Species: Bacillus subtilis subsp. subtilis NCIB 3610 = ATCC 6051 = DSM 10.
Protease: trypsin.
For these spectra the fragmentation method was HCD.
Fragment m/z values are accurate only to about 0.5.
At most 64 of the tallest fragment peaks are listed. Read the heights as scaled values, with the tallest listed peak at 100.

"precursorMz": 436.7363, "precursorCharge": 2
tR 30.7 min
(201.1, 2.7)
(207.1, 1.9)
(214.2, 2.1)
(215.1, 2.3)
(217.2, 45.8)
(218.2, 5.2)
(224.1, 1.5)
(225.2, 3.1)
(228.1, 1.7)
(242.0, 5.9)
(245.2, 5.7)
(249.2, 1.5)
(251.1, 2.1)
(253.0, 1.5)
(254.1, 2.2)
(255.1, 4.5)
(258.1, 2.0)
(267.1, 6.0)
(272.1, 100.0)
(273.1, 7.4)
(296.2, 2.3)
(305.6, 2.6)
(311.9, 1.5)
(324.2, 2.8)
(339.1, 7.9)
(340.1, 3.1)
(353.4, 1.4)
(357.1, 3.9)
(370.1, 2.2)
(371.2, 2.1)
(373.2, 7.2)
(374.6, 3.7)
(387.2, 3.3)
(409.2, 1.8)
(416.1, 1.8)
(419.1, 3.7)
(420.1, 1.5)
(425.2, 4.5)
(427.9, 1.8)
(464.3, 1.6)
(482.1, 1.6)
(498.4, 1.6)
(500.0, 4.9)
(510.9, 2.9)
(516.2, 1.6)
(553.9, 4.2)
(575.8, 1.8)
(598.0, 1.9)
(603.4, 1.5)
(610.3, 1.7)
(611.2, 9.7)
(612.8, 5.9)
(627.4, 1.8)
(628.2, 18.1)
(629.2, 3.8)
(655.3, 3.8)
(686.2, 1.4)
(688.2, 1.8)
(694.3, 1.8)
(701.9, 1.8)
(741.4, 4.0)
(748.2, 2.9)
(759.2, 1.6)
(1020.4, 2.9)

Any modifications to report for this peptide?
Negative.

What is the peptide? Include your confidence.
MIQIDPR (confidence 99%)

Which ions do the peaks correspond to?
217.2 [a2] | 245.2 [b2] | 254.1 [y2-18] | 255.1 [y2-17] | 272.1 [y2] | 370.1 [y3-17] | 373.2 [b3] | 387.2 [y3] | 611.2 [y5-17] | 628.2 [y5] | 629.2 [y5 M+1] | 741.4 [y6]

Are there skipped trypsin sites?
It has none.

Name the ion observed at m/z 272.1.
The m/z 272.1 peak is y2, meaning the last 2 residues (PR), charge 1+.